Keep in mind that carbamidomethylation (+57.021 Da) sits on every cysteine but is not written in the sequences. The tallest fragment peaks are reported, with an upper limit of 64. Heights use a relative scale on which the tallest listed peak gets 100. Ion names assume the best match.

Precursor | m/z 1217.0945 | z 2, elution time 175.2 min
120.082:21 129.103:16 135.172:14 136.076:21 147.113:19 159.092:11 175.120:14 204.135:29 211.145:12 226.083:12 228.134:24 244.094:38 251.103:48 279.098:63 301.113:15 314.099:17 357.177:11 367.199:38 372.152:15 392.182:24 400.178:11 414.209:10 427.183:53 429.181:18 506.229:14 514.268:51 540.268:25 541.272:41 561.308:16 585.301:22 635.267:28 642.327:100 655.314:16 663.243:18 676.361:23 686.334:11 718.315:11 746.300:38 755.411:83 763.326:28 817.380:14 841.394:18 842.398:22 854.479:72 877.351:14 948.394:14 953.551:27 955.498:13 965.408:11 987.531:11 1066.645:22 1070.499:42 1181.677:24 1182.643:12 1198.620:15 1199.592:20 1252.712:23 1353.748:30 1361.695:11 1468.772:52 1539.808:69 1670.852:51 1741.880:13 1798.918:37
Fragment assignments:
- 147.113: y1
- 204.135: y2
- 367.199: y3
- 514.268: y4
- 585.301: y5
- 642.327: y6
- 755.411: y7
- 854.479: y8
- 953.551: y9
- 1066.645: y10
- 1252.712: y12
- 1353.748: y13
- 1468.772: y14
- 1539.808: y15
- 1670.852: y16
- 1741.880: y17
- 1798.918: y18
- 279.098: b2
- 392.182: b3
- 506.229: b4
- 635.267: b5
- 763.326: b7
- 965.408: b9
- 129.103: y1-H2O
- 746.300: b7-NH3
- 877.351: b8-NH3
- 251.103: a2
- 226.083: int(NE-H2O)
- 228.134: int(LN)
- 244.094: int(NE)
- 301.113: int(NEG)
- 357.177: int(LNE)
- 372.152: int(NEGA)
- 120.082: immonium F
- 136.076: immonium Y
Candidate peptides:
- DYLNEGAMADTADLVVLGAFYGK (prob. 90%)
Modifications: none
Chemical formula: C109H165N25O36S
Calculated mass: 2432.1570 Da
Precursor error: +7.2 ppm
Matched intensity: 69%
Bonds covered: 20 of 22
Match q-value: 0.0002
Neutral mass: 2432.174 Da
Order not fixed by the main ion series: D1-Y2, A12-D13

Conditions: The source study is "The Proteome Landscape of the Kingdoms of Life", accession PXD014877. The sample: organism: Gallus gallus; fraction: high-pH fraction 7. The digesting enzyme was trypsin. The mass spectrometer used was Q Exactive, with HCD as the fragmentation method.